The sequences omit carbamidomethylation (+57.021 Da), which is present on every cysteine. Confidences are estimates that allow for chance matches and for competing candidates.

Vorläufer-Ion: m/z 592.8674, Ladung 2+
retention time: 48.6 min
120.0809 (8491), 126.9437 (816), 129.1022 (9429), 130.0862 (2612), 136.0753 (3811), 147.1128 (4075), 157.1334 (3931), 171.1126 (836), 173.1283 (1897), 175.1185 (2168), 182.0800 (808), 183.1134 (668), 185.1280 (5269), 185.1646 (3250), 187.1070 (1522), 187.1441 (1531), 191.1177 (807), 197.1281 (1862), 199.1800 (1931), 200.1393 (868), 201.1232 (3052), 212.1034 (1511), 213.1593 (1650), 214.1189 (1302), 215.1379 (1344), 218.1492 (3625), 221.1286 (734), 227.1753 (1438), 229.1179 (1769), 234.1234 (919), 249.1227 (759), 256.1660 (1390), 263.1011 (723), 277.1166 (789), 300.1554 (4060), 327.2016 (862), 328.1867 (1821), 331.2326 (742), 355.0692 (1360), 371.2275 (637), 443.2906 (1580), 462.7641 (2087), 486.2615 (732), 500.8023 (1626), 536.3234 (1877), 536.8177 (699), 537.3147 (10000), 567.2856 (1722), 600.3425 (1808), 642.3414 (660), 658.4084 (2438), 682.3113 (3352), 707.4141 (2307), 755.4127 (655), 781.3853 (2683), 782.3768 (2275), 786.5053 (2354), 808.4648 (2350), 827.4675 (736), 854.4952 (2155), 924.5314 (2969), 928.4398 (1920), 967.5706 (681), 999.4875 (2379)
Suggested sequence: LADVKDIVIAK
Match probability: 99%
Elemental formula: C54H97N13O16
Intensity explained: 38%
Backbone bonds with an ion: 9 of 10
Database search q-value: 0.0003
Protein: Protein disulfide-isomerase (PDIA3, A0A2B4RL32)
Taxon: Stylophora pistillata
Neutral mass: 1183.720 Da
Annotated peaks:
ion	m/z
y1-H2O	129.1022
y1-NH3	130.0862
y1	147.1128
a2	157.1334
b2	185.1280
y2-H2O	200.1393
y2-NH3	201.1232
y2	218.1492
b3	300.1554
int. DIV	328.1867
y3	331.2326
y8^2	443.2906
y9^2	500.8023
y10^2	536.3234
b6	642.3414
y6	658.4084
y7	786.5053
b8	854.4952
b9	967.5706

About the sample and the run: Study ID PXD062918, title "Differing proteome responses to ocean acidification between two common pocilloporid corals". Taxonomy: Stylophora pistillata. Tissue lysed in 5% SDS buffer with grinding and sonication, reduced (DTT), alkylated (IAA), ethanol-precipitated, digested with trypsin, C18 SPE desalted; label-free LC-MS/MS on Q Exactive HF (P. damicornis) and Orbitrap Fusion Lumos. Experimental condition: material: whole body tissue; treatment: seawater pCO2 ~940 ppm; time: 62 days; medium: seawater at 28 C; method: Q Exactive HF, label-free. The protein sample was treated with trypsin for digestion. The fragmentation method was HCD.